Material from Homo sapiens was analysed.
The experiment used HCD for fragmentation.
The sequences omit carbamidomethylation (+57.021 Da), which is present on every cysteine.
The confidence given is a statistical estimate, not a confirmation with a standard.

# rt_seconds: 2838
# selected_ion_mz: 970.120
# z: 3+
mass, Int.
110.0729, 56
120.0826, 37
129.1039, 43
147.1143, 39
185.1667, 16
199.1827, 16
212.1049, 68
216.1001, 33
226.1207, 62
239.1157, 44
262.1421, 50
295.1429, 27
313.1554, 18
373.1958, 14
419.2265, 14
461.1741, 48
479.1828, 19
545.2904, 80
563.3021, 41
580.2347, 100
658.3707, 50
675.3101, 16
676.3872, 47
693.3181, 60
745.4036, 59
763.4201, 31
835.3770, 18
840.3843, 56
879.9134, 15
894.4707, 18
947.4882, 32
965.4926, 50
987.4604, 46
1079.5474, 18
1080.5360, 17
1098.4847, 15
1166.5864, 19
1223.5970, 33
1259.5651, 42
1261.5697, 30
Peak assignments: 545.2904 [b6-H2O], 212.1049 [int GPG], 226.1207 [int AGP], 745.4036 [b8-H2O], 110.0729 [Imm-H], 658.3707 [b7-H2O], 676.3872 [b7], 239.1157 [b2], 563.3021 [b6], 120.0826 [Imm-F], 1223.5970 [b13], 763.4201 [b8], 295.1429 [int PNT-H2O], 1166.5864 [b12], 313.1554 [int PNT]
Possible peptides:
1. HTGPGILSM[Oxidation]ANAGPNTNGSQFFICTAKT (60%)
Neutral mass: 2907.338 Da